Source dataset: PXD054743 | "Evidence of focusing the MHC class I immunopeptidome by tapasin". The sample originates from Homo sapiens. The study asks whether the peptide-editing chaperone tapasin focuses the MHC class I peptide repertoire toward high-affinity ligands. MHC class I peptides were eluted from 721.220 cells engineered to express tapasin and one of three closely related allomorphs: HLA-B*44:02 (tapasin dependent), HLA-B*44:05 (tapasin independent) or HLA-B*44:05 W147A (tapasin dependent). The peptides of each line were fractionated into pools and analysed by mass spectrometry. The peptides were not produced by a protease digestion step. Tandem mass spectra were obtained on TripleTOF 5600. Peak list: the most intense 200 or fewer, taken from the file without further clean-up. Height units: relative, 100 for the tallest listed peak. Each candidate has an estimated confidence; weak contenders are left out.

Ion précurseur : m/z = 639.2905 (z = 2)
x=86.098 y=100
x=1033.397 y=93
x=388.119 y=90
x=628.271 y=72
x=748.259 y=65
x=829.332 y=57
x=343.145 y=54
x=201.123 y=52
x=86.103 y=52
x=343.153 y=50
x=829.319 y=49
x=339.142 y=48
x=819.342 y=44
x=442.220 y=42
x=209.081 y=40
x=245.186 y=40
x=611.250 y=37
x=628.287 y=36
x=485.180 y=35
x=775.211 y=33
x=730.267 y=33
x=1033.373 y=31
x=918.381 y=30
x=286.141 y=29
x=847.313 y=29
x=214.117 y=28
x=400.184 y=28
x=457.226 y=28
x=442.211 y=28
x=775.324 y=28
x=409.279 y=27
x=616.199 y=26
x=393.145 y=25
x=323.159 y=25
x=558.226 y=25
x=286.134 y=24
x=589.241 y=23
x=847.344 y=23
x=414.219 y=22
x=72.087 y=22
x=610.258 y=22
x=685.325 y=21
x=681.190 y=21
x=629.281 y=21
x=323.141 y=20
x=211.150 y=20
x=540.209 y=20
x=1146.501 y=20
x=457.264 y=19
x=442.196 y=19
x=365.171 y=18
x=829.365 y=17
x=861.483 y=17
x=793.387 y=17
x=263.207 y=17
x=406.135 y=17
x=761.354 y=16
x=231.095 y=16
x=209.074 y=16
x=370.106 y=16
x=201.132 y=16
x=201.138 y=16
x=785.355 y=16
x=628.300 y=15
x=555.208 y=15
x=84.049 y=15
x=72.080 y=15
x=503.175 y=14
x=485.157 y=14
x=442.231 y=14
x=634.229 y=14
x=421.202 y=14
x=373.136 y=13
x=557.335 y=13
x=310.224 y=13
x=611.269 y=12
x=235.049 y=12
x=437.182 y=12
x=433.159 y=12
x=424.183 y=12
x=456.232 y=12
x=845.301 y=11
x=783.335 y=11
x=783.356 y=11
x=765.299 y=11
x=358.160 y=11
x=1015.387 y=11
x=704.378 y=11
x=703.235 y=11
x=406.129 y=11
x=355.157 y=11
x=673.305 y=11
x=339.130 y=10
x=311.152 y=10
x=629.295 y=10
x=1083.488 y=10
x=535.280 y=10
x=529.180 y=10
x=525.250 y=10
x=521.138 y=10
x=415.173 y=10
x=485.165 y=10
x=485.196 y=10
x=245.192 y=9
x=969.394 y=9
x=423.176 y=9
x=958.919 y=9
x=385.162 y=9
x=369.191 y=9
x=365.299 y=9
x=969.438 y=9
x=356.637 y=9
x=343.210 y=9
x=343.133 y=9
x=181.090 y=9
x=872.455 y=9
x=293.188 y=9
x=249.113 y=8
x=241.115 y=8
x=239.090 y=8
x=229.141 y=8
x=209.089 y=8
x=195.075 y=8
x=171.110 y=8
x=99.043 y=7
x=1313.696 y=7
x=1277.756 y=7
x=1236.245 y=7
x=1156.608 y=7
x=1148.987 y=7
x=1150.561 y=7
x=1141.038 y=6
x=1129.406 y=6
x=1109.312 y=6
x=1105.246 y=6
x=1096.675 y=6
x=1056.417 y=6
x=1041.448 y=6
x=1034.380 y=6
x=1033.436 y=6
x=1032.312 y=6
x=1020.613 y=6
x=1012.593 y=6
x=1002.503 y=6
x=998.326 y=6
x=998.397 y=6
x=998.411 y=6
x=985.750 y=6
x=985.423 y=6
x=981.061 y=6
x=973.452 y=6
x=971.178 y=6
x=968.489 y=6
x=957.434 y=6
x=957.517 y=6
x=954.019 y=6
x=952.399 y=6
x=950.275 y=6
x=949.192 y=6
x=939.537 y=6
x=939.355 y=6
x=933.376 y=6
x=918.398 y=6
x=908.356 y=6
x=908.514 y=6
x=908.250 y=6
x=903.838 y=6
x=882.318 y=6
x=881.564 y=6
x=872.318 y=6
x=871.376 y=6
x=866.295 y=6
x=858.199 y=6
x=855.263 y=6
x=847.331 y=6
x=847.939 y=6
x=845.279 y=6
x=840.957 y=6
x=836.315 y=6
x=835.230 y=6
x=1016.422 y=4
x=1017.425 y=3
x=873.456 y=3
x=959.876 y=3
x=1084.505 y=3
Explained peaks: 245.186 = y2 +LI, 872.455 = y8, 406.129 = b3 +EEM(ox), 503.175 = b4 +P, 634.229 = b5 +M, 748.259 = b6 +N, 847.344 = b7 +V, 918.381 = b8 +A, 1033.397 = b9 +D, 1146.501 = b10 +L, 388.119 = b3-H2O, 485.165 = b4-H2O, 616.199 = b5-H2O, 730.267 = b6-H2O, 783.335 = b7-CH4SO, 829.319 = b7-H2O, 1015.387 = b9-H2O, 231.095 = a2, 819.342 = a7, 286.141 = internal VAD, 343.145 = internal PMN, 400.184 = internal NVAD, 442.211 = internal PMNV, 72.080 = imm. V, 86.098 = imm. L/I, 873.456 = y8 13C
Match: EEM(ox)PMNVADLI
Certainty: good, 90%
Calculated mass: 1276.5679 Da; Precursor mass error: -1.2 ppm; Cleavages seen: 8 of 10; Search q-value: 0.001; Precursor neutral mass: 1276.566 Da; Order taken from the database: E1-M3